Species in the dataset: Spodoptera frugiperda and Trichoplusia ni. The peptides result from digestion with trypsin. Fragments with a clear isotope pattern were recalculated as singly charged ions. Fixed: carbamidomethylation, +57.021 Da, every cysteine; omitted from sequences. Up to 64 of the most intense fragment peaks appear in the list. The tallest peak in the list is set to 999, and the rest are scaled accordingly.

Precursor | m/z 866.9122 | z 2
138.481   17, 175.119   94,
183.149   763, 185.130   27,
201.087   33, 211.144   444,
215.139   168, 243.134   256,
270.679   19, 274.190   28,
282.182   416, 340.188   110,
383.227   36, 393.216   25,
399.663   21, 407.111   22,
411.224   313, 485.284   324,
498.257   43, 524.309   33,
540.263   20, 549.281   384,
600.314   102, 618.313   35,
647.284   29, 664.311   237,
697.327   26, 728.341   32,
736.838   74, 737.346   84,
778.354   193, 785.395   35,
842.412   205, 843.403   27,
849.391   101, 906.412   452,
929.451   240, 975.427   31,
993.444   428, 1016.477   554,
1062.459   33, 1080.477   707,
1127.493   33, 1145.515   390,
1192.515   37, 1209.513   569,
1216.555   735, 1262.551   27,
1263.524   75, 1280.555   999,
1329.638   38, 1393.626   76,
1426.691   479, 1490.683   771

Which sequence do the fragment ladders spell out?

The precursor at m/z 866.9122 with charge 2+ has a neutral mass of 1731.810 Da.

y series (read from the C-terminus; start 19.018, water plus a proton):
y1 175.119: +156.101 = R
y2 274.190: +99.071 = V
y? 549.281: +275.091 = a gap that may be M(+15.99) + Q (this step gives no order)
y? 664.311: +115.030 = a mass that would fit D
y? 778.354: +114.043 = N
y? 849.391: +71.037 = A
y? 906.412: +57.021 = G
y? 993.444: +87.032 = S
y? 1080.477: +87.033 = S
y? 1209.513: +129.036 = E
y? 1280.555: +71.042 = A
y? 1490.683: +210.128 = a gap that may be L/I + P (this step gives no order)
Step from the last y ion to MH+: 242.13 = a gap that may be E + L/I, or K + N (this step gives no order)

b series read N-terminus first; origin at a proton (1.007):
b2 243.134: +242.127 = a gap that may be E + L/I, or K + N (this step gives no order)
b3 340.188: +97.054 = P
b5 524.309: +184.121 = a gap that may be A + L/I (this step gives no order)

Joining the ladders at b 340.188 and y 1280.555: 113.08 = L/I

What the steps support is [gap 242.127]PLAESSGAN[gap 115.030][gap 275.091]VR; they leave the rest open. L stands for leucine or isoleucine, which have the same mass.

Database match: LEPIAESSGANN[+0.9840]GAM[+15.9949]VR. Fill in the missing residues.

242.127 = LE (calculated 242.127)
115.030 = N[+0.9840] (calculated 115.027)
275.091 = GAM[+15.9949] (calculated 275.094)
The whole peptide comes to 1731.810 Da, against 1731.810 measured.

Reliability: 99%
Matched peaks: y13 (1280.555), y15 (1490.683), internal-PI-CO (183.149), y13-CH4SO (1216.555), y11 (1080.477), y12 (1209.513), y11-CH4SO (1016.477), y15-CH4SO (1426.691), y9 (906.412), internal-PI (211.144), y10 (993.444), internal-PIA (282.182), y12-CH4SO (1145.515), y5 (549.281), y5-CH4SO (485.284), internal-EPIA (411.224), b2 (243.134), y10-CH4SO (929.451), y6 (664.311), y9-CH4SO (842.412), y7 (778.354), a2 (215.139), b3 (340.188), y6-CH4SO (600.314), y8 (849.391), y1 (175.119), y15-H2O 2+ iso1 (737.346), y13-NH3 (1263.524), y15-H2O 2+ (736.838), internal-PIAES (498.257), y14-CH4SO (1329.638), y8-CH4SO (785.395), internal-AE (201.087), b5 (524.309), y11-H2O (1062.459), y10-H2O (975.427), y6-NH3 (647.284), y2 (274.190), internal-IA (185.130), y13-H2O (1262.551), y14 2+ (697.327)